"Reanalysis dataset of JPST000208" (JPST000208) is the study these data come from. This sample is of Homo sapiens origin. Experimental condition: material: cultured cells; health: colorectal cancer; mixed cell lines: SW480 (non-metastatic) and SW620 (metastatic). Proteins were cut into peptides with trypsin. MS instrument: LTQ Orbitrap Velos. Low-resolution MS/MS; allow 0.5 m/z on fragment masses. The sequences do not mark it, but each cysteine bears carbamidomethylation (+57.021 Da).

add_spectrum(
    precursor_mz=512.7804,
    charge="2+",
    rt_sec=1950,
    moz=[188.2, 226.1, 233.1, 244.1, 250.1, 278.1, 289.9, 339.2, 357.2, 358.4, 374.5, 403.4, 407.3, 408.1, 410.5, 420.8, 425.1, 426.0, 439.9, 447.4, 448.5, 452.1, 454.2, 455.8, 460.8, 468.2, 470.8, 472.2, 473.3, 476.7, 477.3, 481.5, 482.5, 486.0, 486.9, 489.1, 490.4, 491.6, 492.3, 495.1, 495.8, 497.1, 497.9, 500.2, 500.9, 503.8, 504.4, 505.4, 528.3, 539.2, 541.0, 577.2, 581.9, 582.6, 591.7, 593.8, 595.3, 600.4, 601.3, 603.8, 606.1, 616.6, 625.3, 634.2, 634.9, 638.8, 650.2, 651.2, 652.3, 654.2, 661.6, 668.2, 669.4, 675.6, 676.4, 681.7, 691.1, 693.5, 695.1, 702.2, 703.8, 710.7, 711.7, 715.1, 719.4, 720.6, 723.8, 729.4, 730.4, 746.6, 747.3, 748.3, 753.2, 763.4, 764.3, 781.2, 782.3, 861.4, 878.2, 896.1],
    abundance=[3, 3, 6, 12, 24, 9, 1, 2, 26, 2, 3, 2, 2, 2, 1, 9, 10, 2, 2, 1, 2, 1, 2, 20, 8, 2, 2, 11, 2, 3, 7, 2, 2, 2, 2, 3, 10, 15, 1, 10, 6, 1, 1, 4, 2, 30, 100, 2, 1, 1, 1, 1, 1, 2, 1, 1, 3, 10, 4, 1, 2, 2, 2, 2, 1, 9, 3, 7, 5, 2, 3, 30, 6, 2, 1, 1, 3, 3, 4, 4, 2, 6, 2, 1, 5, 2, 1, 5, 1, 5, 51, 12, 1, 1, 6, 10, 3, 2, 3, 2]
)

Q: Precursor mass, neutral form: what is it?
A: The neutral mass is 1023.546 Da, from (m/z − 1.00728) × 2.

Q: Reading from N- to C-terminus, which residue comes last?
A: Lysine (K).

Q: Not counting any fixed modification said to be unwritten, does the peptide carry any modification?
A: No modifications to list.

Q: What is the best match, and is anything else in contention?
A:
1. NYFKDLPK [99%]

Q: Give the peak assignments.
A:
ion	m/z
y2 +PK	244.1
y3 +L	357.2
y4 +D	472.2
y5 +K	600.4
y6 +F	747.3
y7(2+) +Y	455.8
b2 +NY	278.1
b3 +F	425.1
b5 +KD	668.2
b6 +L	781.2
y2-H2O	226.1
y6-H2O	729.4
b5-H2O	650.2
b5-NH3	651.2
b6-NH3	764.3
b7-NH3	861.4
a2	250.1
prec-H2O(2+)	503.8
y3 iso1	358.4
b3 iso1	426.0
y4 iso1	473.3
y5 iso1	601.3
y6-H2O iso1	730.4
y6 iso1	748.3
b6 iso1	782.3

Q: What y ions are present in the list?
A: y2, y3, y4, y5, y6 and y7.